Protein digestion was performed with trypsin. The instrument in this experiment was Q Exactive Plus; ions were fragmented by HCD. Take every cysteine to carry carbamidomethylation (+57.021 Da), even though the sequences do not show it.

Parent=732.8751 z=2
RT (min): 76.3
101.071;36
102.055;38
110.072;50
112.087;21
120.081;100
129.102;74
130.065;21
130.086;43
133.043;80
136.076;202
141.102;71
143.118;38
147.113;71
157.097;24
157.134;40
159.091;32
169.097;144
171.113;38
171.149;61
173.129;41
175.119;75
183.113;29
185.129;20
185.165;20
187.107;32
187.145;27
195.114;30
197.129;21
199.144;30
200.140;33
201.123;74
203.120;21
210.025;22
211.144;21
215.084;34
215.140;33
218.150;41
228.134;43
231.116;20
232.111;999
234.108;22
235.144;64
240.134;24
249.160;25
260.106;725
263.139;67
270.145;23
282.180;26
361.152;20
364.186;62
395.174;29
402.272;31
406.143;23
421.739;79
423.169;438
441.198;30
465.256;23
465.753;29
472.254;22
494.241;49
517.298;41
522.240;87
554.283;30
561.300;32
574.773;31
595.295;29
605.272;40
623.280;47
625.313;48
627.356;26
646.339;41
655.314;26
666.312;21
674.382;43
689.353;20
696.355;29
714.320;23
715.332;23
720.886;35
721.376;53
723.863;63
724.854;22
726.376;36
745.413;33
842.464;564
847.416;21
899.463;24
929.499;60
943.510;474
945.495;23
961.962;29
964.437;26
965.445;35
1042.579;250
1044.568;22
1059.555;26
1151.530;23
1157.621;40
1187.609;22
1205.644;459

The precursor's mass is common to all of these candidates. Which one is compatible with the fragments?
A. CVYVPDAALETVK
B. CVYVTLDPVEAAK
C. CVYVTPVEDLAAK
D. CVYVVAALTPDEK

(C)
Match counts for b and y ions: 8 for A, 13 for B, 16 for C and 8 for D.

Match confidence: 0.99
Fragment matches: imm E 102.055, y1-H2O 129.102, y1-NH3 130.086, a1 133.043, imm Y 136.076, y1 147.113, internal-LA-CO 157.134, internal-LA 185.129, internal-PV 197.129, y2-H2O 200.140, y2-NH3 201.123, y2 218.150, a2 232.111, internal-VY-CO 235.144, b2 260.106, internal-VY 263.139, internal-YVT 364.186, a3 395.174, y4 402.272, y8++ 421.739, b3 423.169, internal-PVED 441.198, y9++ 472.254, a4 494.241, y5 517.298, b4 522.240, internal-PVEDL 554.283, a5 595.295, b5-H2O 605.272, b5 623.280, y6 646.339, precursor-H2O++ 723.863, y7 745.413, y8 842.464, y9 943.510, y10 1042.579, y11 1205.644